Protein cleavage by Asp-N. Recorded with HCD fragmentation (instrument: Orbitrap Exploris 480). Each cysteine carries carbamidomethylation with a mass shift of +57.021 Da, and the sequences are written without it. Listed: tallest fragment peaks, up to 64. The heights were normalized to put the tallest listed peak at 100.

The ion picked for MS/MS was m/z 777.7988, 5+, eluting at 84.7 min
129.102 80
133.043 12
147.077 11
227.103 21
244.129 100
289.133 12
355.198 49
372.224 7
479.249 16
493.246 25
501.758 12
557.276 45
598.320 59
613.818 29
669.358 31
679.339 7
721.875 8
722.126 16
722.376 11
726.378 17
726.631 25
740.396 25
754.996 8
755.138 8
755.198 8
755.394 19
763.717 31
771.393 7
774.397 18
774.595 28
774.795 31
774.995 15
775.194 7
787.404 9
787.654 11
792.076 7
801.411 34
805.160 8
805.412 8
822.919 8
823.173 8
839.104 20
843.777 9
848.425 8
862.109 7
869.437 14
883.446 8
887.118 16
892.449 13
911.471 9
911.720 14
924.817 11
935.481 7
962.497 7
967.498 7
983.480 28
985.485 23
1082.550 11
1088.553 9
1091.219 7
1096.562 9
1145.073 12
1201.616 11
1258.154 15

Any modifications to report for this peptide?
No.

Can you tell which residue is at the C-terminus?
Q, glutamine.

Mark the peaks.
147.077 y1 +Q
372.224 y3 +KP
598.320 y5 +PE
669.358 y6 +A
740.396 y7 +A
869.437 y8 +E
983.480 y9 +N
1082.550 y10 +V
887.118 y23 3+
924.817 y24 3+ +L
967.498 y25 3+ +Q
244.129 b2 +DK
848.425 b7
985.485 b8 +H
493.246 b8 2+
557.276 b9 2+ +Q
613.818 b10 2+ +L
679.339 b11 2+ +M
1145.073 b19 2+
763.717 b19 3+
1201.616 b20 2+ +L
801.411 b20 3+
1258.154 b21 2+ +L
839.104 b21 3+
892.449 b22 3+ +C
1096.562 b28 3+
355.198 y3-NH3
911.471 y16-H2O 2+
227.103 b2-NH3
774.397 prec-NH3 5+
289.133 internal CK
133.043 imm. C(cam)
774.595 prec-NH3 5+ isotope
774.795 prec-NH3 5+ 2nd isotope
774.995 prec-NH3 5+ 3rd isotope

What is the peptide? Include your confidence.
DKADRVYHQLMGHRPQLENLLCKVNEAAPEKPQ
Reliability: high, 98%
Alternative assignments: n/a